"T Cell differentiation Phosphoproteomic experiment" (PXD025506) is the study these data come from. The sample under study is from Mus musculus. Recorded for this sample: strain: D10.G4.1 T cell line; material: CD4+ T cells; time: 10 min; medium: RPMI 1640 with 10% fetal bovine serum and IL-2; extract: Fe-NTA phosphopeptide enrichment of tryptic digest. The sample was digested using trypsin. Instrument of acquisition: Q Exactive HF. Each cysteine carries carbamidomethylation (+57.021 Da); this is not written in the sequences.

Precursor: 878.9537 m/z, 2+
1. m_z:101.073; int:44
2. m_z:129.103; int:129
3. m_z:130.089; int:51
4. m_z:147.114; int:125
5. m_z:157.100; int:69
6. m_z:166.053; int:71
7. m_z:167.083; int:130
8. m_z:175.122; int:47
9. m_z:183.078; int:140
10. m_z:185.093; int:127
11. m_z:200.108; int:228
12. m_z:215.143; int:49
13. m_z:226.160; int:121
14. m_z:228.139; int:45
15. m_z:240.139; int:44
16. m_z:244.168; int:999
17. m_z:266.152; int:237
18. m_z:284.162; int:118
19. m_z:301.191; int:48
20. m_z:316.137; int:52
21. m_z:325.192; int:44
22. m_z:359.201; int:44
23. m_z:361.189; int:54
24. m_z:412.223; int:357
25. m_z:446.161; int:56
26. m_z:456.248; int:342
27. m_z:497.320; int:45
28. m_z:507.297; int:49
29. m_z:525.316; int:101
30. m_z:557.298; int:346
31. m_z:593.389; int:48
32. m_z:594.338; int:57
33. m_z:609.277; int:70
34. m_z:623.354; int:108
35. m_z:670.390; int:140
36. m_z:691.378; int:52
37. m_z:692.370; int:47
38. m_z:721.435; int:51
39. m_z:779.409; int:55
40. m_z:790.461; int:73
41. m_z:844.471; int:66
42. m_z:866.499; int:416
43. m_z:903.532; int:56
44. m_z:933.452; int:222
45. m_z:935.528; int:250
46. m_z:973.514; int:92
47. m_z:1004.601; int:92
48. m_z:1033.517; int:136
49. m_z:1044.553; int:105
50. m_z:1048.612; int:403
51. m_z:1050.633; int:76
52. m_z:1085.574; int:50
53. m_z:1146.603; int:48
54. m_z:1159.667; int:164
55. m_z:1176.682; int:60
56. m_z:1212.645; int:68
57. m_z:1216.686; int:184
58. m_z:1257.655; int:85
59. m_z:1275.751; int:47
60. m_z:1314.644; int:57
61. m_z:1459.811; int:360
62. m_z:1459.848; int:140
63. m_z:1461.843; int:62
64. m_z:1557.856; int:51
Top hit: AQPSVQIS(+79.97)PVLTPDPK, probability 0.99
Modified residues: phosphorylation on S8
Formula: C75H126N19O27P
Theoretical neutral mass: 1755.8808 Da
Cleavages seen: 10 of 15
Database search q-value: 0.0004
Precursor neutral mass: 1755.893 Da
Labelled peaks:
1. m_z:101.073; int:44; ion:imm(Q)
2. m_z:129.103; int:129; ion:y1-H2O
3. m_z:130.089; int:51; ion:y1-NH3
4. m_z:147.114; int:125; ion:y1
5. m_z:157.100; int:69; ion:int(PS-CO)
6. m_z:166.053; int:71; ion:none
7. m_z:167.083; int:130; ion:int(PS-H2O)
8. m_z:175.122; int:47; ion:none
9. m_z:183.078; int:140; ion:b2-NH3
10. m_z:185.093; int:127; ion:int(PS)
11. m_z:200.108; int:228; ion:b2
12. m_z:215.143; int:49; ion:int(LT)
13. m_z:226.160; int:121; ion:none
14. m_z:228.139; int:45; ion:int(VQ)
15. m_z:240.139; int:44; ion:none
16. m_z:244.168; int:999; ion:y2
17. m_z:266.152; int:237; ion:int(PSV-H2O)
18. m_z:284.162; int:118; ion:int(PSV)
19. m_z:301.191; int:48; ion:none
20. m_z:316.137; int:52; ion:none
21. m_z:325.192; int:44; ion:none
22. m_z:359.201; int:44; ion:y3
23. m_z:361.189; int:54; ion:none
24. m_z:412.223; int:357; ion:int(QPSV)
25. m_z:446.161; int:56; ion:none
26. m_z:456.248; int:342; ion:y4
27. m_z:497.320; int:45; ion:none
28. m_z:507.297; int:49; ion:none
29. m_z:525.316; int:101; ion:none
30. m_z:557.298; int:346; ion:y5
31. m_z:593.389; int:48; ion:none
32. m_z:594.338; int:57; ion:none
33. m_z:609.277; int:70; ion:none
34. m_z:623.354; int:108; ion:none
35. m_z:670.390; int:140; ion:y6
36. m_z:691.378; int:52; ion:none
37. m_z:692.370; int:47; ion:none
38. m_z:721.435; int:51; ion:none
39. m_z:779.409; int:55; ion:y14^2
40. m_z:790.461; int:73; ion:none
41. m_z:844.471; int:66; ion:none
42. m_z:866.499; int:416; ion:y8
43. m_z:903.532; int:56; ion:none
44. m_z:933.452; int:222; ion:none
45. m_z:935.528; int:250; ion:y9-H3PO4
46. m_z:973.514; int:92; ion:none
47. m_z:1004.601; int:92; ion:none
48. m_z:1033.517; int:136; ion:y9
49. m_z:1044.553; int:105; ion:none
50. m_z:1048.612; int:403; ion:y10-H3PO4
51. m_z:1050.633; int:76; ion:none
52. m_z:1085.574; int:50; ion:none
53. m_z:1146.603; int:48; ion:y10
54. m_z:1159.667; int:164; ion:none
55. m_z:1176.682; int:60; ion:y11-H3PO4
56. m_z:1212.645; int:68; ion:none
57. m_z:1216.686; int:184; ion:none
58. m_z:1257.655; int:85; ion:none
59. m_z:1275.751; int:47; ion:y12-H3PO4
60. m_z:1314.644; int:57; ion:none
61. m_z:1459.811; int:360; ion:y14-H3PO4
62. m_z:1459.848; int:140; ion:none
63. m_z:1461.843; int:62; ion:none
64. m_z:1557.856; int:51; ion:none